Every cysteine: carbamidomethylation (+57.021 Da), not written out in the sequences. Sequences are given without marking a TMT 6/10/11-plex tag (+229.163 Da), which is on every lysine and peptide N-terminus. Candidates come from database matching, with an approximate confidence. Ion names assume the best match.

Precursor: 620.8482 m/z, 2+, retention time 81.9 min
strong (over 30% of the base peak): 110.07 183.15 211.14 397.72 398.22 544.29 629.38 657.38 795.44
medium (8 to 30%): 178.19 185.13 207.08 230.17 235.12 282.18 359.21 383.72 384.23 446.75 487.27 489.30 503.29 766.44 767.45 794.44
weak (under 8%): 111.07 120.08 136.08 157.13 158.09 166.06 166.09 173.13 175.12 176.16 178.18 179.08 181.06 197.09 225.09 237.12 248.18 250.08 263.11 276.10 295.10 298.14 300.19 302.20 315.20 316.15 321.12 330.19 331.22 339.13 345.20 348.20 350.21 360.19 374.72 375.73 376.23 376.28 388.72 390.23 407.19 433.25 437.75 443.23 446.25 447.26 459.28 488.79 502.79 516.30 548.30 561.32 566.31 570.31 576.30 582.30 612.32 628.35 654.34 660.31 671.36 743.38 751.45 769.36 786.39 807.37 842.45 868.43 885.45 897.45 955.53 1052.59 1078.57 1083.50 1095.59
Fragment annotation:
H immonium: 110.07
F immonium: 120.08
y(1): 166.09
intact tag: 230.17
y(2): 237.12
int PLA: 282.18
a(1): 331.22
int IHP: 348.20
y(3): 350.21
b(1): 359.21
b(5)-18^2: 388.72
b(5)^2: 397.72
b(6)^2: 446.25
y(4): 447.26
a(2): 459.28
b(2): 487.27
b(7)^2: 502.79
a(3): 516.30
b(3): 544.29
a(4): 629.38
b(4): 657.38
a(5): 766.44
b(5): 794.44
Suggested sequence: EQGIHPLAF (0.99)
Modifications: only the fixed ones
Elemental formula: C55[13C]4H90N13[15N]O15
Monoisotopic mass: 1239.6815 Da
Intensity explained: 48%
Cleavages seen: 8 of 8
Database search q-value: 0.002
Source protein: Podocan (PODN, Q7Z5L7)
Protein's organism: Homo sapiens
Measured neutral mass: 1239.682 Da
Peptide ends: one end was not made by the enzyme

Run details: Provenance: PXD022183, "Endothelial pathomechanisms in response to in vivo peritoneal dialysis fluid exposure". The sample comes from Homo sapiens. Enzyme: trypsin. Fragmentation: HCD; instrument: Q Exactive.